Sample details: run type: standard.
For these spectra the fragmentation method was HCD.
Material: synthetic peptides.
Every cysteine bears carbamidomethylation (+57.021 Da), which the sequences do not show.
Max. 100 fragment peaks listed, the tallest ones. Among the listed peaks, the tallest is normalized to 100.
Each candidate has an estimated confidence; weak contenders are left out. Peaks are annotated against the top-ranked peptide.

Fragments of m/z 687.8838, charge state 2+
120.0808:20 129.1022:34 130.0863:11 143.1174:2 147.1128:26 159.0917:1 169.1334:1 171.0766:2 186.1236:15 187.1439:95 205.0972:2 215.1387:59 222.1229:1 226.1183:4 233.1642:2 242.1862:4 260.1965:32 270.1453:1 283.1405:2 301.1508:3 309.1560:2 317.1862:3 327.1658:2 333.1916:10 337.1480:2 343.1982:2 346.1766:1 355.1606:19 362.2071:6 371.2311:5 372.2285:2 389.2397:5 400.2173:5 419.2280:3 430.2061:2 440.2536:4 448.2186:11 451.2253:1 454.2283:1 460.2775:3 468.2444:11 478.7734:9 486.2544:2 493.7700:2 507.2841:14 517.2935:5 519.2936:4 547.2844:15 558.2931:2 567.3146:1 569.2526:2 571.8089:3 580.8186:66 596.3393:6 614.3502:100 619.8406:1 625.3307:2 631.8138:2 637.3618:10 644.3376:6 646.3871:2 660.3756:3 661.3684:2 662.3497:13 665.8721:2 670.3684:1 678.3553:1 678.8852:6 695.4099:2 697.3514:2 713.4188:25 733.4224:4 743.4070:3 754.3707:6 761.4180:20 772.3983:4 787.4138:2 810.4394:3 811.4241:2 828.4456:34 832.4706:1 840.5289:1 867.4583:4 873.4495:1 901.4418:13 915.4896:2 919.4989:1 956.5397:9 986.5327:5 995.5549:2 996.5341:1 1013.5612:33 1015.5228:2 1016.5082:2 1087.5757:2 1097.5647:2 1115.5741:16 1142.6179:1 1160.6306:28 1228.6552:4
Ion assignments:
120.08 imm. F
129.10 y_1-H2O
130.09 y_1-NH3
147.11 y_1
186.12 int(GK)
187.14 a_2
205.10 int(FG)
215.14 b_2
226.12 int(PGA)
242.19 y_2-H2O
260.20 y_2
301.15 int(GKD)
333.19 int(FGK)
343.20 int(KDV)
355.16 int(PGAE)
362.21 b_3
371.23 y_3-H2O
389.24 y_3
400.22 int(GKDV)
419.23 b_4
440.25 int(KDVP)
448.22 int(FGKD)
460.28 y_4
468.24 int(PGAEI)
478.77 y_9++
493.77 b_10++
507.28 y_10++
517.29 y_5
558.29 b_11++
571.81 y_11-H2O++
580.82 y_11++
596.34 y_6-H2O
614.35 y_6
637.36 y_12++
644.34 b_6-H2O
662.35 b_6
678.89 parent-H2O++
695.41 y_7-H2O
713.42 y_7
733.42 a_7
743.41 b_7-H2O
761.42 b_7
810.44 y_8-H2O
811.42 y_8-NH3
828.45 y_8
915.49 b_9
956.54 y_9
986.53 b_10
995.55 y_10-H2O
996.53 y_10-NH3
1013.56 y_10
1087.58 a_11
1097.56 b_11-H2O
1115.57 b_11
1142.62 y_11-H2O
1160.63 y_11
1228.66 b_12
Call: TLFGKDVPGAEIK
P(correct): 99%
Other possibilities: -
Modified residues: none
Chemical formula: C63H103N15O19
Theoretical neutral mass: 1373.7555 Da
Precursor error: -1.8 ppm
Backbone bonds with an ion: 12 of 12
Precursor neutral mass: 1373.753 Da
Stretches of unproven order: none